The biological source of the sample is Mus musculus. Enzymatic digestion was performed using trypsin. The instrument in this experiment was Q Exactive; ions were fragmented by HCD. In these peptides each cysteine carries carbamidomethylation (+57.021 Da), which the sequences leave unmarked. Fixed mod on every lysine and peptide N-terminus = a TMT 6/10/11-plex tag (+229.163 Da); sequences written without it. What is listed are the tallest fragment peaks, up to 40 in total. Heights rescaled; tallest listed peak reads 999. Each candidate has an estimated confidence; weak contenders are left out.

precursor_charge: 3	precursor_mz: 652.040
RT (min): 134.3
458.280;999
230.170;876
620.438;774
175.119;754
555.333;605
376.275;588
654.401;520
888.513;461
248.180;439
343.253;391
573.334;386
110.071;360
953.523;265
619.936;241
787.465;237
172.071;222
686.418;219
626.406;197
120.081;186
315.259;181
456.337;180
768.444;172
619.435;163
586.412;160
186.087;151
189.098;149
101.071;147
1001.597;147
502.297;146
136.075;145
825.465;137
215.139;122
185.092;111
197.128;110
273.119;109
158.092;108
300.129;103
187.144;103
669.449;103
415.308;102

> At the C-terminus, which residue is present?
Arginine (R)

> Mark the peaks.
immonium Q: 101.071
y1-NH3: 158.092
int(NG): 172.071
y1: 175.119
int(GQ): 186.087
int(IT-CO): 187.144
int(PV): 197.128
int(IT): 215.139
cleaved tag: 230.170
y2-NH3: 273.119
int(NGQ): 300.129
a1: 315.259
b1: 343.253
b2: 458.280
y4: 502.297
b3: 555.333
y5: 573.334
a4: 626.406
b4: 654.401
y6: 686.418
b5: 768.444
y7: 787.465
b6: 825.465
y8: 888.513
b7: 953.523
y9: 1001.597

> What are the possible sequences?
IDPVNGQITTIAVLDR, probability 99%